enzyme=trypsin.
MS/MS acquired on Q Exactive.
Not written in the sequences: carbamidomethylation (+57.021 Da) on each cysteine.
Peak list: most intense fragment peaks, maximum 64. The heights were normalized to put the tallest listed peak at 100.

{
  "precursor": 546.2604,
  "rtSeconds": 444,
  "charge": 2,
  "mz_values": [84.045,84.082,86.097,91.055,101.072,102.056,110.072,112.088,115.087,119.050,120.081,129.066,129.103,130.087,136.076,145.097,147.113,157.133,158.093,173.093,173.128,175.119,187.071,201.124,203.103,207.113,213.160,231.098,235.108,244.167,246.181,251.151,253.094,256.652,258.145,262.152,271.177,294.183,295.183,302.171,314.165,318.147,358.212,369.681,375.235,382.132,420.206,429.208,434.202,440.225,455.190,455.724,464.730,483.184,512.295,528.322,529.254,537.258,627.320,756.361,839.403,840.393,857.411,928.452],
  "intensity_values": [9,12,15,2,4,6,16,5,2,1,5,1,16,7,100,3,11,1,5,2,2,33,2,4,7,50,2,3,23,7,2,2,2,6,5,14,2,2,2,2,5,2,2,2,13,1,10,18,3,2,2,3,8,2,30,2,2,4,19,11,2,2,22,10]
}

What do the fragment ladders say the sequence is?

Precursor (2+) at m/z 546.2604: neutral mass 1090.506 Da.

The y-ion series, read from the C-terminus, with a start of 19.018 (water plus a proton):
y1 175.119: +156.101 = R
y2 262.152: +87.033 = S
y3 375.235: +113.083 = L/I
y4 512.295: +137.060 = H
y5 627.320: +115.025 = D
y6 756.361: +129.041 = E
y7 857.411: +101.050 = T
y8 928.452: +71.041 = A
Delta mass, final y ion to intact peptide (MH+): 163.06 = Y

matched_peptide = YATEDHLSR; calculated_mass = 1090.504 Da. Note that the steps do not separate L from I.

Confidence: 0.99
Identified fragments:
136.076: immonium Y
207.113: a2
175.119: y1
512.295: y4
235.108: b2
857.411: y7
627.320: y5
429.208: y7++
110.072: immonium H
86.097: immonium L/I
262.152: y2
375.235: y3
756.361: y6
928.452: y8
420.206: y7-H2O++
84.045: immonium E-H2O
464.730: y8++
203.103: internal TE-CO
102.056: immonium E
256.652: y4++
158.093: y1-NH3
112.088: immonium R-NH3
314.165: y5++
537.258: parent-H2O++
201.124: internal LS
231.098: internal TE
145.097: internal AT-CO
455.724: y8-H2O++
173.093: internal AT
369.681: y6-H2O++
840.393: y7-NH3
358.212: y3-NH3
173.128: internal LS-CO
251.151: internal HL
318.147: b3-H2O
839.403: y7-H2O
483.184: internal TEDH
253.094: internal DH